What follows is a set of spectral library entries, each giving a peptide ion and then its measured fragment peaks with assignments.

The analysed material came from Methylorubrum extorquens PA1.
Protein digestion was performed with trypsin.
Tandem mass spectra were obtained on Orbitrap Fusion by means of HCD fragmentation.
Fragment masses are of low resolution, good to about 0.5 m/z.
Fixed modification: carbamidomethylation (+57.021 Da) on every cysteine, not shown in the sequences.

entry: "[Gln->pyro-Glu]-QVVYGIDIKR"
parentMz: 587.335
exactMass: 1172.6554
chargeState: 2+
data:
  119.97: 5
  129.11: 6
  136.05: 88  # imm(Y)
  137.14: 4
  145.18: 11
  173.18: 8
  175.14: 23  # y1
  183.27: 6  # a2
  199.08: 4
  211.02: 4  # b2
  235.18: 10
  244.18: 4
  263.13: 4
  282.20: 9  # a3
  287.87: 6
  303.19: 11  # y2
  306.17: 4
  310.10: 22  # b3
  311.05: 5
  320.03: 5
  322.97: 7
  351.36: 11  # y6++
  359.25: 11
  393.84: 4
  416.26: 26  # y3
  424.46: 5
  432.72: 71  # y7++
  433.38: 11
  445.16: 5
  449.16: 6
  473.27: 13  # b4
  474.09: 8
  482.35: 24  # y8++
  483.19: 5
  495.02: 5
  500.83: 7
  530.35: 18  # b5
  531.35: 45  # y4
  532.37: 6  # y4 M+1
  548.25: 4
  570.28: 6
  574.79: 7
  578.23: 14  # parent-H2O++
  599.46: 7
  615.03: 6
  624.72: 6
  637.51: 5
  644.45: 15  # y5
  645.46: 5  # y5 M+1
  658.47: 9
  663.79: 4
  684.46: 6  # y6-NH3
  701.51: 100  # y6
  702.50: 28  # y6 M+1
  785.42: 6
  786.42: 10
  789.46: 5
  847.39: 8
  860.52: 5
  864.46: 39  # y7
  865.57: 19  # y7 M+1
  889.48: 5
  901.61: 7
  963.61: 4  # y8
Est. probability: 0.99

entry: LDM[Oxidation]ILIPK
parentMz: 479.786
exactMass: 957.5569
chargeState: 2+
data:
  120.22: 20
  129.15: 32  # y1-H2O
  130.12: 10
  147.08: 23  # y1
  171.15: 21
  173.15: 11
  175.13: 17
  183.14: 41
  185.23: 14
  199.17: 12
  201.16: 22  # a2
  211.18: 16
  226.24: 19
  229.01: 29  # b2
  233.15: 9
  237.08: 12
  244.13: 100  # y2
  245.03: 12
  246.09: 20
  261.14: 15
  263.08: 11
  283.96: 12
  302.14: 17
  310.22: 10
  312.11: 14
  319.07: 15
  333.85: 14
  342.96: 10
  347.05: 23
  357.16: 28  # y3
  358.11: 12
  359.14: 14
  360.18: 32
  361.17: 12
  365.85: 14  # y6++
  374.27: 23
  375.07: 13
  376.11: 53  # b3
  391.22: 15
  393.29: 10
  404.08: 19
  408.37: 10
  447.58: 11
  459.33: 11
  461.31: 28
  470.31: 17  # y4
  471.35: 10
  473.27: 12
  487.33: 10
  489.34: 49  # b4
  490.35: 10  # b4 M+1
  524.74: 10
  533.34: 15
  571.95: 10
  574.30: 19
  583.41: 19  # y5
  601.30: 31
  602.40: 30
  638.27: 10
  666.51: 11
  730.63: 15
  781.70: 12
  799.50: 11
  845.54: 15  # y7
Est. probability: 0.99

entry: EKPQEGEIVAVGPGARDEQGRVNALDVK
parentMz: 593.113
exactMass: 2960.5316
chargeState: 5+
data:
  129.31: 67
  130.11: 15
  147.15: 18  # y1
  159.08: 19
  185.21: 11
  187.17: 32
  228.18: 15
  246.12: 76  # y2
  276.19: 17
  286.08: 11
  355.06: 61  # b3
  377.91: 15
  395.32: 11
  414.94: 12
  441.45: 19
  461.19: 11
  462.16: 10
  539.91: 15
  541.37: 14  # b10++
  543.41: 10
  544.49: 13
  557.26: 10
  558.25: 21
  563.30: 10
  572.56: 14
  576.01: 33  # y16+++
  584.34: 10
  589.06: 18
  595.37: 11
  615.13: 14
  627.84: 51  # y18+++
  628.63: 16
  641.54: 12
  651.42: 87  # y19+++
  652.19: 26
  652.93: 21
  659.62: 12
  684.72: 63  # y20+++
  708.68: 15
  740.52: 26
  743.15: 19
  766.42: 22
  767.12: 17
  768.00: 15
  769.03: 42
  772.61: 15
  780.48: 13
  788.45: 17
  798.26: 23  # b7
  818.60: 33
  819.47: 12
  854.17: 100
  855.05: 24
  863.21: 15  # y16++
  868.09: 16
  883.12: 15
  892.01: 11
  893.39: 14  # b8-H2O
  901.59: 18
  903.69: 42
  904.58: 28
  908.75: 21
  909.61: 13
  911.51: 11  # b8
Est. probability: 0.98

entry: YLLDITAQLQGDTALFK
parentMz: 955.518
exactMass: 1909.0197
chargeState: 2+
data:
  147.05: 19  # y1
  219.43: 25
  228.25: 29
  249.11: 100  # a2
  250.00: 27
  277.18: 93  # b2
  284.26: 29
  294.36: 20  # y2
  339.31: 23
  342.32: 31
  345.36: 21
  364.90: 47
  379.66: 21
  416.07: 21
  471.26: 23
  505.20: 53  # b4
  508.58: 61
  528.74: 23
  545.22: 27
  556.33: 18
  558.26: 20
  573.07: 22
  579.33: 21  # y5
  580.36: 22
  617.25: 23
  621.97: 24
  638.65: 22
  651.07: 24
  658.93: 26
  669.91: 22
  689.48: 22
  704.42: 20
  706.29: 20
  749.48: 23
  751.41: 23  # y7
  752.54: 54
  759.04: 36
  763.14: 21
  783.39: 20
  796.85: 24
  806.35: 28
  808.60: 26
  851.23: 19
  868.71: 24
  873.27: 29
  880.60: 39
  938.35: 55
  943.72: 27
  945.06: 20
  987.66: 19
  992.72: 29  # y9
  1000.37: 52
  1034.66: 25
  1038.63: 43
  1079.64: 21
  1084.53: 27
  1100.98: 35
  1121.64: 23
  1122.44: 47
  1144.14: 24
  1157.66: 22
  1191.63: 26  # y11
  1293.01: 22
  1293.80: 26
Est. probability: 0.99

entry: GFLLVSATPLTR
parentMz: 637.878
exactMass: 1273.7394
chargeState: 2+
data:
  120.24: 12  # imm(F)
  129.18: 4
  130.14: 6
  131.21: 4
  157.12: 8  # y1-H2O
  175.02: 5
  177.13: 9  # a2
  185.23: 8
  199.17: 8
  205.10: 22  # b2
  213.14: 4
  215.09: 6
  226.07: 4
  227.17: 8
  259.05: 5
  268.20: 4
  273.08: 10
  304.05: 5
  313.82: 4
  318.11: 62  # b3
  319.12: 6
  345.07: 4
  372.16: 10
  389.28: 5  # y3
  403.24: 4  # a4
  417.33: 6
  429.27: 4
  431.30: 21  # b4
  438.23: 4
  458.20: 6
  470.11: 4
  473.29: 4
  480.05: 4
  482.00: 4
  486.35: 17  # y4
  499.21: 4
  501.31: 4
  502.36: 5  # a5
  514.27: 4
  518.28: 4
  527.32: 4
  530.37: 6  # b5
  531.26: 4
  542.23: 3
  543.28: 6
  565.34: 4
  571.36: 4
  572.67: 9
  587.39: 21  # y5
  588.44: 6  # y5 M+1
  634.59: 5
  652.65: 7
  658.57: 19  # y6
  659.40: 8  # y6 M+1
  686.49: 10
  727.37: 7  # y7-H2O
  743.06: 5
  745.50: 100  # y7
  746.43: 17  # y7 M+1
  755.42: 4
  843.93: 5
  844.58: 50  # y8
  845.52: 10  # y8 M+1
  957.74: 15  # y9
Est. probability: 0.99